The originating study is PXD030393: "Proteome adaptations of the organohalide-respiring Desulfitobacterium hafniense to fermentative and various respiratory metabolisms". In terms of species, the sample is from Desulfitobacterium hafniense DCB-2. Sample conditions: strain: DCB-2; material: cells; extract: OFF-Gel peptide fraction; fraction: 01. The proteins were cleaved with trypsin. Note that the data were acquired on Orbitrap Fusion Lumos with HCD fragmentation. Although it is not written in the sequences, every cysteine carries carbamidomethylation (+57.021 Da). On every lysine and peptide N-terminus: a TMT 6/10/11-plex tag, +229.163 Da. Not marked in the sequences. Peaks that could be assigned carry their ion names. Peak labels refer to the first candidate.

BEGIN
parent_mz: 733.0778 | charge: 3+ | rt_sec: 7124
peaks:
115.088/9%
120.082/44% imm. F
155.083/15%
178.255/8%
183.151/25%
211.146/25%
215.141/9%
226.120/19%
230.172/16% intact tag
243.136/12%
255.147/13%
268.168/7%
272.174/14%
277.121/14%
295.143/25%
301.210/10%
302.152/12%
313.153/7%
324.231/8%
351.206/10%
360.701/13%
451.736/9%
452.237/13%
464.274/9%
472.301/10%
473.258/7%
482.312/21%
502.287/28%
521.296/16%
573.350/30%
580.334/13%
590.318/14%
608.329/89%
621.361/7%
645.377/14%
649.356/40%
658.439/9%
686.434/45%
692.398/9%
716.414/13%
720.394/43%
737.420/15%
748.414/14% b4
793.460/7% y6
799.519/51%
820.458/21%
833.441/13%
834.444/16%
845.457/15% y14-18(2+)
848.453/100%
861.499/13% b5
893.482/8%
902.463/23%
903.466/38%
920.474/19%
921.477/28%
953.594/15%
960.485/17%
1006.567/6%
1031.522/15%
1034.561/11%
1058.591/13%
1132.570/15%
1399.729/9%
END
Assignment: LFEELLTAEEGTSATK
Assignment confidence: 60%
Observed mass: 2196.212 Da
Likely co-fragmented peptide: LETILPGLTADEAYPIPR, 3+, precursor 733.42. Ions: y2 272.174, y4 482.312, y6 716.414, y8 960.485, y9 1031.522, y10 1132.570, y13 1399.729